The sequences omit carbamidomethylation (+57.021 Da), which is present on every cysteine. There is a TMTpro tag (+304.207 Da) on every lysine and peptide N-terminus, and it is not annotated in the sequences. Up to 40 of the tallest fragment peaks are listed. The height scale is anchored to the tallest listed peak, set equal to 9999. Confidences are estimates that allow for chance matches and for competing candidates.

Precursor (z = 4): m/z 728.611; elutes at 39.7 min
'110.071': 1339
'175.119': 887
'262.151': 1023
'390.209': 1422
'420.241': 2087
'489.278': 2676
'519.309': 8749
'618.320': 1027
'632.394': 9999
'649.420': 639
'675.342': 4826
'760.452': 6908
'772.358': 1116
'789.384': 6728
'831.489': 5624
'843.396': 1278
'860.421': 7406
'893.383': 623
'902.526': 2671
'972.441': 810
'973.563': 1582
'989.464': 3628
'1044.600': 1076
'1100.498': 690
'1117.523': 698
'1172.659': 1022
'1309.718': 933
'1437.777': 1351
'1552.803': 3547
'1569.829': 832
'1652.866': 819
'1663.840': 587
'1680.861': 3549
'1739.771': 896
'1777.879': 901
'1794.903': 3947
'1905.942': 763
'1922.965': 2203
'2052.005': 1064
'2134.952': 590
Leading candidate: DVLQAAAAQHQDQNQEANGEVQSR
Match confidence: 0.99
Alternative assignments: none close
Modified residues: only the fixed ones; Intensity explained: 98%; Bonds covered: 23 of 23; Taxon: Rattus norvegicus; Neutral mass: 2910.415 Da
Ion assignments: 110.071: H immonium, 175.119: y1, 262.151: y2, 390.209: y3, 420.241: b1, 489.278: y4, 519.309: b2, 618.320: y5, 632.394: b3, 675.342: y6, 760.452: b4, 772.358: y7-NH3, 789.384: y7, 831.489: b5, 843.396: y8-NH3, 860.421: y8, 902.526: b6, 972.441: y9-NH3, 973.563: b7, 989.464: y9, 1044.600: b8, 1100.498: y10-NH3, 1117.523: y10, 1172.659: b9, 1309.718: b10, 1437.777: b11, 1552.803: b12, 1652.866: a13, 1663.840: b13-NH3, 1680.861: b13, 1739.771: y15, 1777.879: b14-NH3, 1794.903: b14, 1905.942: b15-NH3, 1922.965: b15, 2052.005: b16, 2134.952: y20-NH3

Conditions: The specimen is from Rattus norvegicus. Conditions of this sample: material: hippocampus; time: young adult (8 weeks old at start); tmt mix: ethanol gavage and water gavage rats; fraction: 15. The peptides come from proteins digested with trypsin. Spectra from Q Exactive HF.